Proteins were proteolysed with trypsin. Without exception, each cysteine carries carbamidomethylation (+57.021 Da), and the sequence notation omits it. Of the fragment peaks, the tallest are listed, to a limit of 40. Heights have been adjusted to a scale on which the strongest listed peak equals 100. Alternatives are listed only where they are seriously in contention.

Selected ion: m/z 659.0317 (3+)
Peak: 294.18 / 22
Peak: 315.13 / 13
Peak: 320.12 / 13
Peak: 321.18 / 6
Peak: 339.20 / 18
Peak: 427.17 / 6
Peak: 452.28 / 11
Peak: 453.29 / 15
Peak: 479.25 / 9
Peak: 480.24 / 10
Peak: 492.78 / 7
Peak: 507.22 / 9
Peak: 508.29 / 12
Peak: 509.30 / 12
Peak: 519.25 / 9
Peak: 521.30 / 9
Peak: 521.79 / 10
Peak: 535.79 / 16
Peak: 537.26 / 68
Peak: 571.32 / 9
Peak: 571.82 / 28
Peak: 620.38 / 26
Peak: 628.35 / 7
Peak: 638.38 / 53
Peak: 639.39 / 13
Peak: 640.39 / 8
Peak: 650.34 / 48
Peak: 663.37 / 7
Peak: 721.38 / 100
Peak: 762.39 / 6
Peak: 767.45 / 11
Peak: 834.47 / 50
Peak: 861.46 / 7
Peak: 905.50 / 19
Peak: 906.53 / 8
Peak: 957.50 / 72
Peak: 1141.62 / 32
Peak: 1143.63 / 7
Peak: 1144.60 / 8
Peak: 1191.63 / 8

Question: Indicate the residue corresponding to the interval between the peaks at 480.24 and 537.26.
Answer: Gap of 57.02 observed, consistent with residue mass 57.02 for glycine (G).

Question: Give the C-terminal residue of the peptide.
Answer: The residue is lysine (K).

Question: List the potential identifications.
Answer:
1. PQILSVFGDIALAIGGEFK	0.99

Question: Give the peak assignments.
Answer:
y(7): 721.38
b(9): 957.50
y(5): 537.26
b(6): 638.38
y(8): 834.47
y(6): 650.34
b(11): 1141.62
b(6)-18: 620.38
y(2): 294.18
y(9): 905.50
b(3): 339.20
FGD internal: 320.12
b(4): 452.28
b(7)-18: 767.45
y(4): 480.24
b(5)-18: 521.30
y(5)-18: 519.25
y(15)^2: 762.39

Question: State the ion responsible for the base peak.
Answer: The peak at m/z 721.38 is y(7): the last 7 residues (AIGGEFK), charge 1+.

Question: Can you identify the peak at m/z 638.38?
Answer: m/z 638.38 is due to b(6), that is, the first 6 residues (PQILSV), charge 1+.

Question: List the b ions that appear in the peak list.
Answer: b3, b4, b6, b9 and b11.